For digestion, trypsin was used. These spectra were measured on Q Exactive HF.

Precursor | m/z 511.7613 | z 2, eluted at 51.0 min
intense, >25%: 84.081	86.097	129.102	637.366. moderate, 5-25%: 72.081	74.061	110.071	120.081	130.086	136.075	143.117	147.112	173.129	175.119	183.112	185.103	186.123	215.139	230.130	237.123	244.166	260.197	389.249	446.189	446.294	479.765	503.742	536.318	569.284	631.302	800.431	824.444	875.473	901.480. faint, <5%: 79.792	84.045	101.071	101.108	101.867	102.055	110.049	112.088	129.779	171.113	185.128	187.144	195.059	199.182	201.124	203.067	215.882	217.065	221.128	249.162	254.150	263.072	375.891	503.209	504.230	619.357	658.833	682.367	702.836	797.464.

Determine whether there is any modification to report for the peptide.
Yes; oxidation on M1.

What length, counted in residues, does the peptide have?
Its length is 9 residues.

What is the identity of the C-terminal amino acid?
Lysine, symbol K.

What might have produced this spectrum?
M[+15.9949]DSNISVLK
Match confidence: secure

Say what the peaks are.
72.081  imm. V
84.081  imm. K-NH3
86.097  imm. L/I
101.108  imm. K
129.102  y1-H2O
130.086  y1-NH3
147.112  y1
215.139  y4-NH3++
260.197  y2
263.072  b2
446.294  y4
479.765  precursor-CH4SO++
875.473  y8

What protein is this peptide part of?
Glycosyltransferase (BATR1942_14760, A0ABM5M178), residues 259 to 267.

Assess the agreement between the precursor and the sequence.
The expected m/z is 511.7630, making the error -3.3 ppm.